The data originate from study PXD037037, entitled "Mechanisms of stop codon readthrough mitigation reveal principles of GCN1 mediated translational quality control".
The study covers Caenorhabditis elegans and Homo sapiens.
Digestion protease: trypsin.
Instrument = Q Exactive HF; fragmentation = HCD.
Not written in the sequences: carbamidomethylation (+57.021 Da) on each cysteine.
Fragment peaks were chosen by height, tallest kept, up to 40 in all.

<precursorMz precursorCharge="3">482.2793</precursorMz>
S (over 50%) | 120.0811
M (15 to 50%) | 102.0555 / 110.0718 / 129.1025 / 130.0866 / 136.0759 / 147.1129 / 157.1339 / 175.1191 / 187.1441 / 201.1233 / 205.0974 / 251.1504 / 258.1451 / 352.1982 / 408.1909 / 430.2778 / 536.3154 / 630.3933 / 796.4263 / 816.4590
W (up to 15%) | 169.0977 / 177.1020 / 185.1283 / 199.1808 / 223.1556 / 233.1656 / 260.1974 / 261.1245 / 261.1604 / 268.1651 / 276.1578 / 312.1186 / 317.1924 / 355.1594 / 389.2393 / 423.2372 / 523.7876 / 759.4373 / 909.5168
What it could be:
* LATIHLPYFIEK | 0.99
Modified residues: none
Formula: C71H109N15O17
Monoisotopic mass: 1443.8126 Da
Precursor error: +2.4 ppm
Explained intensity: 72%
Bond coverage: 8 of 11
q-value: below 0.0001
Precursor neutral mass: 1443.816 Da
Peaks accounted for: imm(F) 120.0811 | imm(H) 110.0718 | y1 147.1129 | y6 796.4263 | a2 157.1339 | y1-NH3 130.0866 | y1-H2O 129.1025 | internal IH 251.1504 | b5 536.3154 | internal PYF 408.1909 | imm(Y) 136.0759 | internal TIH 352.1982 | imm(E) 102.0555 | y2-H2O 258.1451 | internal IH-CO 223.1556 | internal PY 261.1245 | b2 185.1283 | y8++ 523.7876 | internal ATIH 423.2372 | b3-H2O 268.1651 | b8 909.5168 | y2 276.1578 | y3 389.2393 | internal FI-CO 233.1656 | internal FI 261.1604